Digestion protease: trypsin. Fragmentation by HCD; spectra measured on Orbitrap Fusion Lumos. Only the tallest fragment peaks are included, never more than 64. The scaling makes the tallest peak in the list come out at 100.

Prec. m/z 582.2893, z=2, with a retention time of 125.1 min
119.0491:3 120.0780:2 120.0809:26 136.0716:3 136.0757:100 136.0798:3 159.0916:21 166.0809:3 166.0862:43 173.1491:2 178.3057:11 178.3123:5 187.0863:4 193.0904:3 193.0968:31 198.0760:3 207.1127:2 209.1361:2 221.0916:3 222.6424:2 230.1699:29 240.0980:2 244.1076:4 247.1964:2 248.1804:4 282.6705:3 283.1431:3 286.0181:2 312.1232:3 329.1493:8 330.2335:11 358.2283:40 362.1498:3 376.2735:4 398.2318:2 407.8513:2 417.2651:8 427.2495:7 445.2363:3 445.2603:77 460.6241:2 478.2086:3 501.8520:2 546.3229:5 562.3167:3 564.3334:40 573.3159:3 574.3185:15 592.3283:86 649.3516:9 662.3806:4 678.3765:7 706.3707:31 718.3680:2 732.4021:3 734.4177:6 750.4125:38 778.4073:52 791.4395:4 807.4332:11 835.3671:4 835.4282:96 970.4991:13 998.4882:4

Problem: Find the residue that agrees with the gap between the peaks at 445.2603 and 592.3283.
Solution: Gap 147.0680: phenylalanine (F), residue mass 147.0684.

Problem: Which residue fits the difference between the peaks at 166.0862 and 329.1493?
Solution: The match is tyrosine (Y): gap 163.0631, residue mass 163.0633.

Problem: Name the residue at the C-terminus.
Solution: F (phenylalanine).

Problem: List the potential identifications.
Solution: (+229.16)-QSFWGYF
Posterior probability: 98%

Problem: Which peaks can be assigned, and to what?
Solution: Imm-F 120.0809, Imm-Y 136.0757, Imm-W 159.0916, y1 166.0862, GY-CO internal 193.0968, GY internal 221.0916, whole tag 230.1699, WG internal 244.1076, y2 329.1493, a1 330.2335, b1 358.2283, a2 417.2651, b2-H2O 427.2495, b2 445.2603, SFWG internal 478.2086, a3 564.3334, b3-H2O 574.3185, b3 592.3283, a4 750.4125, b4 778.4073, a5 807.4332, b5 835.4282, a6 970.4991, b6 998.4882